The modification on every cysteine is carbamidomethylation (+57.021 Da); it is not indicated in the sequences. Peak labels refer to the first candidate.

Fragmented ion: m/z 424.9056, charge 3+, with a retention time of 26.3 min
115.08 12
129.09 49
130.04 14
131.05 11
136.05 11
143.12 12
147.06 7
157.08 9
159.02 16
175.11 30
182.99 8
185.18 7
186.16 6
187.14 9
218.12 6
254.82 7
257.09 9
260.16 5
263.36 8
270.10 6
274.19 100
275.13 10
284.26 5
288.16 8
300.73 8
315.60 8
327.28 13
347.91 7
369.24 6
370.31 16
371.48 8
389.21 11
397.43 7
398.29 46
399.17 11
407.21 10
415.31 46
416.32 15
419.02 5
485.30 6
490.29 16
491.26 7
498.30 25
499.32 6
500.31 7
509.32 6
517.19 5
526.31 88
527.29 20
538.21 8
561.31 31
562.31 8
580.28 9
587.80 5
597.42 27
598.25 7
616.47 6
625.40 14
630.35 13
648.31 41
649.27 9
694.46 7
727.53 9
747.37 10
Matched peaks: 175.11 = y1, 274.19 = y2, 389.21 = y3, 490.29 = y4, 561.31 = y5, 648.31 = y6, 747.37 = y7, 327.28 = b3, 398.29 = b4, 526.31 = b5, 625.40 = b6, 500.31 = b10^2, 157.08 = y1-18, 630.35 = y6-18, 509.32 = b5-17, 694.46 = b7-18, 129.09 = a1, 370.31 = a4, 498.30 = a5, 399.17 = b4 13C, 527.29 = b5 13C, 562.31 = y5 13C, 649.27 = y6 13C
Top candidate: RLGAQVSATDVR
Probability: 0.99
PTMs: none | Theoretical neutral mass: 1271.6946 Da | Error: +0.3 ppm | Explained intensity: 60% | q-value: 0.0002 | Residues the ladder does not order: R1-G3

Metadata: Organisms in this study: Rhizobium sp. Leaf68 and Sphingomonas sp. Leaf257. Enzymatic digestion was performed using trypsin. Data were collected with HCD fragmentation on Orbitrap Fusion. Low-resolution MS/MS; allow 0.5 m/z on fragment masses.